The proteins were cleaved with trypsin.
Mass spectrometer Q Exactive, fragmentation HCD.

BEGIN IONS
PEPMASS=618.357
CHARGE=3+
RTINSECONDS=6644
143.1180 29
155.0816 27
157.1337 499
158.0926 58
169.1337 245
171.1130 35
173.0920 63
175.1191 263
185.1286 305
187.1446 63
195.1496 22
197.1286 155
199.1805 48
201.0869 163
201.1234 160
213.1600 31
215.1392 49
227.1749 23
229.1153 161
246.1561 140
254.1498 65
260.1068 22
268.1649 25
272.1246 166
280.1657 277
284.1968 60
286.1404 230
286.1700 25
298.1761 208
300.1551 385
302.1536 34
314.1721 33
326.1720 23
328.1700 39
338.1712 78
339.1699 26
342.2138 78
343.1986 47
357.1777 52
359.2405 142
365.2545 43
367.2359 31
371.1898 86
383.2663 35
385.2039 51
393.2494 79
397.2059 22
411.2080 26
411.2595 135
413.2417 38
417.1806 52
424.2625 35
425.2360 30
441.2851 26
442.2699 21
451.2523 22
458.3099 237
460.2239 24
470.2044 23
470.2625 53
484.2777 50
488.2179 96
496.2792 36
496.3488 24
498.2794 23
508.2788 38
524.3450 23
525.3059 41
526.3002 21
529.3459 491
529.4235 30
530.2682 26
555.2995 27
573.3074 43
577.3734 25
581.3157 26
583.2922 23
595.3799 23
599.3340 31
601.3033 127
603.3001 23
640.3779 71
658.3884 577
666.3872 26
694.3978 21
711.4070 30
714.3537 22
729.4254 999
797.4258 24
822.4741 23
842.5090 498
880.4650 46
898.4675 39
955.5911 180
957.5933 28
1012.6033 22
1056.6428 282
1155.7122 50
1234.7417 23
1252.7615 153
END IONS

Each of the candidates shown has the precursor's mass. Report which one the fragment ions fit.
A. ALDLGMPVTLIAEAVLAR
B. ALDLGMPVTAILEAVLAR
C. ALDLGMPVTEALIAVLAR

Candidate A. Ion matches (b and y): 19 for A, 17 for B and 16 for C.

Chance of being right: 99%
What each peak is: 175.1191: y1 | 246.1561: y2 | 359.2405: y3 | 458.3099: y4 | 529.3459: y5 | 658.3884: y6 | 729.4254: y7 | 842.5090: y8 | 955.5911: y9 | 1056.6428: y10 | 1155.7122: y11 | 1252.7615: y12 | 185.1286: b2 | 300.1551: b3 | 413.2417: b4 | 470.2625: b5 | 601.3033: b6 | 797.4258: b8 | 898.4675: b9 | 158.0926: y1-NH3 | 342.2138: y3-NH3 | 441.2851: y4-NH3 | 640.3779: y6-H2O | 1234.7417: y12-H2O | 583.2922: b6-H2O | 880.4650: b9-H2O | 157.1337: a2 | 573.3074: a6 | 143.1180: LG-CO internal | 169.1337: PV-CO internal | 171.1130: LG internal | 173.0920: AE-CO internal | 187.1446: TL-CO internal | 197.1286: PV internal | 199.1805: LI-CO internal | 201.0869: AE internal | 201.1234: VT internal | 213.1600: VL internal | 215.1392: TL internal | 227.1749: LI internal | 272.1246: AEA internal | 280.1657: PVT-H2O internal | 284.1968: AVL internal | 286.1404: DLG internal | 298.1761: PVT internal | 302.1536: LGM internal | 314.1721: IAE internal | 328.1700: MPV internal | 371.1898: AEAV internal | 411.2595: PVTL internal | 417.1806: DLGM internal | 524.3450: PVTLI internal | 595.3799: PVTLIA internal